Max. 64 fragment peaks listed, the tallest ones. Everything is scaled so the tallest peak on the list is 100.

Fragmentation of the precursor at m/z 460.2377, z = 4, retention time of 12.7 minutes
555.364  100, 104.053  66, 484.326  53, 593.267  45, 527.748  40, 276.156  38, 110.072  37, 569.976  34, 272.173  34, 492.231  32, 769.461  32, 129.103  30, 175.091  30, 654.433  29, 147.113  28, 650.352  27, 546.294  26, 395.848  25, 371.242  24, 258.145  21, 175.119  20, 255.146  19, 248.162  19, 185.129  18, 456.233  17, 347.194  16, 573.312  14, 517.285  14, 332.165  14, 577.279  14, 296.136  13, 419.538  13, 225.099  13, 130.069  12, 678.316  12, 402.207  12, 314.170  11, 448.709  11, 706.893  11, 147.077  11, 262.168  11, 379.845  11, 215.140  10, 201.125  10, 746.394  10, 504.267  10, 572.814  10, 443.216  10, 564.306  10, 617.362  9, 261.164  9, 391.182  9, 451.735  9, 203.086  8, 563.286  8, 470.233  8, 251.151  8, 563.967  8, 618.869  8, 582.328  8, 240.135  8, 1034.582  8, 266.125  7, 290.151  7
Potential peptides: unknown
Precursor neutral mass: 1836.922 Da

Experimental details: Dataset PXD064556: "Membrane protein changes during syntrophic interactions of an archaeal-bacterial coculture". Species listed for the study: Nitratidesulfovibrio vulgaris str. Hildenborough and Methanococcus maripaludis S2. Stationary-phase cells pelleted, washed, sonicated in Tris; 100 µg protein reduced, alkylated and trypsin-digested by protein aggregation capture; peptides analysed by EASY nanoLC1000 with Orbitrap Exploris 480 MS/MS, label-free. The sample: material: whole cells; medium: CCMA medium, anaerobic, 37 °C; time: stationary phase. Digestion protease: trypsin. Measured on Orbitrap Exploris 480 (HCD).